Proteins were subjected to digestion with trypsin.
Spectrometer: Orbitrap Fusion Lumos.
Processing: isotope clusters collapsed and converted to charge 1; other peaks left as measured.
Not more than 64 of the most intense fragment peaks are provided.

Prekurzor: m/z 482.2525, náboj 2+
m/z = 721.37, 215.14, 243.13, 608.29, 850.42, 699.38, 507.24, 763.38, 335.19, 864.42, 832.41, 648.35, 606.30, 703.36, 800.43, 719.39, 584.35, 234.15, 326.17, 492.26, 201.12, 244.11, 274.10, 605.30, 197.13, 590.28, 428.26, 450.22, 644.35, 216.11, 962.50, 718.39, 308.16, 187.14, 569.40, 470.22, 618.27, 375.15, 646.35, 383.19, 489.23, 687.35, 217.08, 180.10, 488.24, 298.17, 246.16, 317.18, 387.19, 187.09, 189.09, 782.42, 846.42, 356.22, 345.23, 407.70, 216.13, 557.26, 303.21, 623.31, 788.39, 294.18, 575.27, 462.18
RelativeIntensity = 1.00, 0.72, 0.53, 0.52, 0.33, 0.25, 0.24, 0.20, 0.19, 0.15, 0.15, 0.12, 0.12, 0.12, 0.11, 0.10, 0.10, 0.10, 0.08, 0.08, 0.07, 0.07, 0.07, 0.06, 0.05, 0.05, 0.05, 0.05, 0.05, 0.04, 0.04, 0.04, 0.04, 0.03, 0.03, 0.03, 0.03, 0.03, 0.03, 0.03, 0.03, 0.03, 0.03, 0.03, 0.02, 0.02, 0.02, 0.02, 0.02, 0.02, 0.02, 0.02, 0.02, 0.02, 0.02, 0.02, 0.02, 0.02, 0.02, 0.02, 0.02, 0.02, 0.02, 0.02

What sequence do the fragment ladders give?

The precursor has m/z 482.2525 and charge 2+, which gives a neutral mass of 962.490 Da.

y series, C-terminal residue first, counted from water plus a proton (19.018):
y2 234.15: +215.13 = a gap consistent with K + S
y3 335.19: +101.04 = T
y4 450.22: +115.03 = D
y5 507.24: +57.02 = G
y6 608.29: +101.05 = T
y7 721.37: +113.08 = L/I
y8 850.42: +129.05 = E
Step from the final y ion to the whole peptide (MH+): 113.08 = L/I

b-ion ladder, read starting at the N-terminus, from a single proton (1.007):
b2 243.13: +242.12 = a gap consistent with E + L/I, or K + N
b3 356.22: +113.09 = L/I

What the steps support is LELTGDT(215.13 Da); they leave the rest open. L stands for leucine or isoleucine, which have the same mass.

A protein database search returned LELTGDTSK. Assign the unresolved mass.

SK accounts for the 215.13 gap (calc. 215.127).
Peptide mass: 962.492 Da (calculated).

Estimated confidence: secure, 99%
Peak assignments:
y7: 721.37
a2: 215.14
b2: 243.13
y6: 608.29
y8: 850.42
y5: 507.24
y3: 335.19
y8-18: 832.41
y7-18: 703.36
y2: 234.15
TGD internal: 274.10
y6-18: 590.28
y4: 450.22
TGDT internal: 375.15
y5-18: 489.23
DT internal: 217.08
y3-18: 317.18
LTGD internal: 387.19
TS internal: 189.09
b3: 356.22
y2-18: 216.13